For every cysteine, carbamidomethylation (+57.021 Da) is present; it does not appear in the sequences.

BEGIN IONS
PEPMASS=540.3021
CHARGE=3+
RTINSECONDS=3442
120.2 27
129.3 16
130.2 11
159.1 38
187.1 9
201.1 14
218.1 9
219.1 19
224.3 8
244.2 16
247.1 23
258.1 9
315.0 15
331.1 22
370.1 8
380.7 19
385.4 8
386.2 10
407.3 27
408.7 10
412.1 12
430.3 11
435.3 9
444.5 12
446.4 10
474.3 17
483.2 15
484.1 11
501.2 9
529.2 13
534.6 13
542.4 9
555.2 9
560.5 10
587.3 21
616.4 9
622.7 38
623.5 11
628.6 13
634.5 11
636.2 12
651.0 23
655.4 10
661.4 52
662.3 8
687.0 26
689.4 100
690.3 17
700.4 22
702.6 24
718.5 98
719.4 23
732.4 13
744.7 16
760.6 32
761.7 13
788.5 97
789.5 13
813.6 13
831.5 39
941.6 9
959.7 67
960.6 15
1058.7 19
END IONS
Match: NRLTGFVLGTNDLAK
Conf.: confident, 99%
Modified residues: none; Monoisotopic mass: 1617.8839 Da; Precursor error: +0.4 ppm; Backbone bonds with an ion: 7 of 14; From protein: CoA ester lyase (BK022_19255, A0A1S1P2F1); Residues: 147-161; Organism: Methylorubrum extorquens
Peak annotations:
- b6, 689.4
- y7, 718.5
- b7, 788.5
- y6, 661.4
- y8, 831.5
- imm. F, 120.2
- y7 M+1, 719.4
- b11^2+, 587.3
- b6 M+1, 690.3
- parent-H2O^3+, 534.6
- b7 M+1, 789.5
- y4, 446.4
- y5, 560.5
- y2, 218.1
- b5 or y5-H2O, 542.4
- y6 M+1, 662.3

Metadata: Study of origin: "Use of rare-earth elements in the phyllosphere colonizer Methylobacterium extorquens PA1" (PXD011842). The sample analysed here came from Methylorubrum extorquens PA1. Conditions of this sample: strain: PA1; material: bacterial cells. Proteins were cut into peptides with trypsin. The instrument in this experiment was Orbitrap Fusion; ions were fragmented by HCD. Fragment m/z values are accurate only to about 0.5.